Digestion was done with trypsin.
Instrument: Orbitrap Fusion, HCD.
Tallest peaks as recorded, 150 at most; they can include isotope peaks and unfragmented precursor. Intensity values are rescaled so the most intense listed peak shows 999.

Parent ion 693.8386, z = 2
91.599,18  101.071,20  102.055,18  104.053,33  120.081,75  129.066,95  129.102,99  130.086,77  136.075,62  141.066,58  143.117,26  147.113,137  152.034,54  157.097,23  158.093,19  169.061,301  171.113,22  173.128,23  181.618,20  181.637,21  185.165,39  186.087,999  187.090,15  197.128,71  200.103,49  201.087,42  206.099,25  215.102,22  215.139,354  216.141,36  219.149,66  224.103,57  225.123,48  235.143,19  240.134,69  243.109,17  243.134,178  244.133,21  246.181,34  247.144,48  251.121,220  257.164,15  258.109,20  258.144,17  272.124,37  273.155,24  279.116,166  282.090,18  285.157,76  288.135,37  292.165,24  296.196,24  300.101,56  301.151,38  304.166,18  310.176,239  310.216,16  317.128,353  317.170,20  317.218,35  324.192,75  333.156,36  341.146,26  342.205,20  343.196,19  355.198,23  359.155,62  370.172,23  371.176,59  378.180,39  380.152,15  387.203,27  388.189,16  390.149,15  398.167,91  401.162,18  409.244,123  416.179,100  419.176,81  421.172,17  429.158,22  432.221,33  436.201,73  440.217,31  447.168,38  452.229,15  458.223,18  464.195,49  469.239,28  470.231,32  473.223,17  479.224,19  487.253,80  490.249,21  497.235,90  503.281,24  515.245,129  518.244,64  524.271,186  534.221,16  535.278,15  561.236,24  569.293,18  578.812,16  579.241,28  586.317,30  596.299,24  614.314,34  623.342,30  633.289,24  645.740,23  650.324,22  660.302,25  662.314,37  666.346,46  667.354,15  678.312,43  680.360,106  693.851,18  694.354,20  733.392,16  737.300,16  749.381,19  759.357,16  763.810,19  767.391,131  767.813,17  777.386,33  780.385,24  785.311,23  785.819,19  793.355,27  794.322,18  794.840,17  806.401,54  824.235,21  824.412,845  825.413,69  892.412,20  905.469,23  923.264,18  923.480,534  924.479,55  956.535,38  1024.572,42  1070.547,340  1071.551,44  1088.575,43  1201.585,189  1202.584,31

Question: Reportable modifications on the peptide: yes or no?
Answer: No modifications to list.

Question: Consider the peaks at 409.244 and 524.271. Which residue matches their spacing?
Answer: The gap amounts to 115.027; the matching residue is aspartate (D) at residue mass 115.027.

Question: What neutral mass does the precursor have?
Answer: Computed: 1385.663 Da. Method: (m/z − 1.00728) × 2.

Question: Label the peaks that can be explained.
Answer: {"147.113": "y1", "310.176": "y2", "409.244": "y3", "524.271": "y4", "623.342": "y5", "680.360": "y6", "767.391": "y7", "824.412": "y8", "923.480": "y9", "1070.547": "y10", "1201.585": "y11", "186.087": "b2", "317.128": "b3", "464.195": "b4", "129.102": "y1-H2O", "130.086": "y1-NH3", "292.165": "y2-H2O", "749.381": "y7-H2O", "806.401": "y8-H2O", "905.469": "y9-H2O", "169.061": "b2-NH3", "300.101": "b3-NH3", "447.168": "b4-NH3", "158.093": "a2", "436.201": "a4", "157.097": "internal VG", "215.102": "internal VD", "219.149": "internal FV-CO", "247.144": "internal FV", "251.121": "internal MF-CO", "272.124": "internal GVD", "279.116": "internal MF", "301.151": "internal VGSG", "304.166": "internal FVG", "359.155": "internal SGVD", "101.071": "imm. Q", "104.053": "imm. M", "120.081": "imm. F", "136.075": "imm. Y", "187.090": "b2 isotope", "825.413": "y8 isotope", "924.479": "y9 isotope", "1071.551": "y10 isotope", "1202.584": "y11 isotope"}

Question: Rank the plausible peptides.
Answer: GQMFVGSGVDVYK (firm)

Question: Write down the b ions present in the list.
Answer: b2, b3 and b4.